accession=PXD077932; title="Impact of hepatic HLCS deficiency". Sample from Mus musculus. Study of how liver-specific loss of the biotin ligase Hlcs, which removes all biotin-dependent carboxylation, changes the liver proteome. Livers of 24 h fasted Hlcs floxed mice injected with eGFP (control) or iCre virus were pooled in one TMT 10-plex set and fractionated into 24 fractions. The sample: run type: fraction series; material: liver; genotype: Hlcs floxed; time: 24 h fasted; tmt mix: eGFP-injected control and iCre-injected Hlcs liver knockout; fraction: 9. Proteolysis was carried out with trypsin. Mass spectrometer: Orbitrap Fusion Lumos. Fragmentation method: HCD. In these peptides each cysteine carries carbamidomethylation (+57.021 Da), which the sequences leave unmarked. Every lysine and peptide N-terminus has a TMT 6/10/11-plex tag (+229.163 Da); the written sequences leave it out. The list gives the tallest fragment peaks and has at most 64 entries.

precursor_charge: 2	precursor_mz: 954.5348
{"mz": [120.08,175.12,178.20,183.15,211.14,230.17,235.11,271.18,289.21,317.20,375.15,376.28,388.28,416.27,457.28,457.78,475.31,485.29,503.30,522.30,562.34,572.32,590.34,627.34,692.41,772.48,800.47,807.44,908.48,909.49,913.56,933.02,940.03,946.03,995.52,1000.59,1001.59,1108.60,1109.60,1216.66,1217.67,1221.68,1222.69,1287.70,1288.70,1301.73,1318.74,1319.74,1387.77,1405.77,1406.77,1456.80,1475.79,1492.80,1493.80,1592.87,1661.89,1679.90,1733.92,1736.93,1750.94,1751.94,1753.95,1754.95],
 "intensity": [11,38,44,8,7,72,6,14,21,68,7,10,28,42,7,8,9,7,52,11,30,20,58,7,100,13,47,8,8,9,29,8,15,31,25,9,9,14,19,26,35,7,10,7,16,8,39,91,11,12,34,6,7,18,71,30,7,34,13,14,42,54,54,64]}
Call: SVSSPLLSTDAVSFLR - confident, 99%
Modified residues: only the fixed ones
Calculated monoisotopic mass: 1907.0567 Da
Mass error: -0.9 ppm
Intensity explained: 58%
Backbone bonds with an ion: 13 of 15
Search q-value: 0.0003
Source protein: Epidermal growth factor receptor kinase substrate 8-like protein 2 (Eps8l2, Q99K30)
Species: Mus musculus
Precursor neutral mass: 1907.055 Da
Stretches of unproven order: S13-L15
Assigned peaks:
| m/z | ion |
|---|---|
| 692.41 | y6 |
| 230.17 | intact tag |
| 317.20 | b1 |
| 590.34 | b4 |
| 503.30 | b3 |
| 800.47 | b6 |
| 416.27 | b2 |
| 1318.74 | y12 |
| 175.12 | y1 |
| 1217.67 | b10 13C |
| 562.34 | a4 |
| 913.56 | b7 |
| 388.28 | a2 |
| 1216.66 | b10 |
| 995.52 | y9 |
| 289.21 | a1 |
| 572.32 | b4-18 |
| 1492.80 | y14 |
| 271.18 | y2-17 |
| 1108.60 | y10 |
| 772.48 | a6 |
| 1405.77 | y13 |
| 522.30 | y4 |
| 120.08 | immonium F |
| 1387.77 | y13-18 |
| 1222.69 | y11 13C |
| 1001.59 | b8 13C |
| 909.49 | y8 13C |
| 1000.59 | b8 |
| 475.31 | a3 |
| 183.15 | internal-PL-28 |
| 807.44 | y7 |
| 908.48 | y8 |
| 211.14 | internal-PL |
| 485.29 | b3-18 |
| 1221.68 | y11 |
| 627.34 | internal-PLLSTD |
| 1287.70 | b11 |
| 375.15 | internal-STDA |
| 235.11 | internal-SF |